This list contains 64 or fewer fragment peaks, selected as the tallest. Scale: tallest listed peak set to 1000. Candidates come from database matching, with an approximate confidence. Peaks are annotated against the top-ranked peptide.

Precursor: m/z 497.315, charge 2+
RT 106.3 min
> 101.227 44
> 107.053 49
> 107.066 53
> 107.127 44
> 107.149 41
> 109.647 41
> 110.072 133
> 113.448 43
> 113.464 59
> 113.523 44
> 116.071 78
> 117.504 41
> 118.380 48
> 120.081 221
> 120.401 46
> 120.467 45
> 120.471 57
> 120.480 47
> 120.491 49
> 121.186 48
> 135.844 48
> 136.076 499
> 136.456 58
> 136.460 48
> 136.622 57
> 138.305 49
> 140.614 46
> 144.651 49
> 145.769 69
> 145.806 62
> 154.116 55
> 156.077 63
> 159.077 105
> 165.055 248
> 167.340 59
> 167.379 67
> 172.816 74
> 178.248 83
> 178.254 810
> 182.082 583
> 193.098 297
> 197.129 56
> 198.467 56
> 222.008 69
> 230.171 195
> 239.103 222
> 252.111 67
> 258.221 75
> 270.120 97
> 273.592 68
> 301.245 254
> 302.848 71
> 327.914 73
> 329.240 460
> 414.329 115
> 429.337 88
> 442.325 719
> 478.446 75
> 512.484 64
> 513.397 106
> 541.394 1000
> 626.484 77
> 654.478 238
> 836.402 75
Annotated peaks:
y1 182.082
y2 239.103
b1 329.240
b2 442.325
b3 541.394
b4 654.478
a1 301.245
a2 414.329
a3 513.397
a4 626.484
internal TG 159.077
imm. Y 136.076
intact tag 230.171
Proposed peptides:
- [+229.1629]-VIVITGY (confidence 0.98)
Molecular formula: C45[13C]4H81N8[15N]O12
Monoisotopic mass: 992.6109 Da
Matched intensity: 51%
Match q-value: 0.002
From protein: Stage 0 sporulation protein A homolog (Dhaf_0198, B8FZI3)
Residues: 79-85
Neutral mass: 992.615 Da
Specificity: one end was not made by the enzyme
Order taken from the database: none

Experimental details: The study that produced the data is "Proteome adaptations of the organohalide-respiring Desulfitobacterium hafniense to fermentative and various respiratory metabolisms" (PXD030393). The sample was taken from Desulfitobacterium hafniense DCB-2. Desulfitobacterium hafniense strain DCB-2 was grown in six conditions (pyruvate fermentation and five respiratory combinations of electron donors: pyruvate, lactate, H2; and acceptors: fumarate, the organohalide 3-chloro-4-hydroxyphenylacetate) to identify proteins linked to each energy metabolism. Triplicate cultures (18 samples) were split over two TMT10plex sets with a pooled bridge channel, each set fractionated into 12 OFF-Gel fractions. Sample details: strain: DCB-2; material: cells; extract: OFF-Gel peptide fraction; fraction: 04. enzyme=trypsin. Spectra were recorded on Orbitrap Fusion Lumos using HCD fragmentation.